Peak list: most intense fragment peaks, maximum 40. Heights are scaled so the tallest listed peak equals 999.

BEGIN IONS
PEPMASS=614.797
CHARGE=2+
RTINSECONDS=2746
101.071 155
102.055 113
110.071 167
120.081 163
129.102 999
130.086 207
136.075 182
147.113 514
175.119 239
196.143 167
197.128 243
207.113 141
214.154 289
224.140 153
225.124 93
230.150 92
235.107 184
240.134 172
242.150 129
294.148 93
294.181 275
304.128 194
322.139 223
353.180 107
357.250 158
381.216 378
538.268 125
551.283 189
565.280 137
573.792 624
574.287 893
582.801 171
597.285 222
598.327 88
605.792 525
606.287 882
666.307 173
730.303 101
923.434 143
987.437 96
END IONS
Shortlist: {"QLEKDFSSM[Oxidation]K": "fairly confident, 90%"}
Molecular formula: C52H85N13O19S | Calculated mass: 1227.5805 Da | Matched intensity: 58% | Order not shown by the fragments: Q1-L2, E3-K4, D5-S8
Peak identities: {"101.071": "a1", "102.055": "imm. E", "120.081": "imm. F", "129.102": "y1-18", "130.086": "y1-17", "147.113": "y1", "214.154": "a2", "224.140": "b2-18", "225.124": "b2-17", "230.150": "y2-64", "242.150": "b2", "294.148": "y2", "304.128": "int(FSS-18)", "322.139": "int(FSS)", "353.180": "b3-18", "551.283": "y5-64", "582.801": "prec-64^2+", "597.285": "b5-17", "605.792": "prec-18^2+", "606.287": "prec-17^2+", "666.307": "y6-64", "730.303": "y6", "987.437": "y8"}

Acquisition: Taxonomy: Homo sapiens. Sample conditions: strain: primary erythroid progenitor (CFU-E) cells; material: whole cell lysate; clinical group: healthy donor; treatment: unstimulated, growth factor deprived; method: label-free LC-MS/MS, Q Exactive. Proteins were proteolysed with trypsin. Fragmentation: HCD.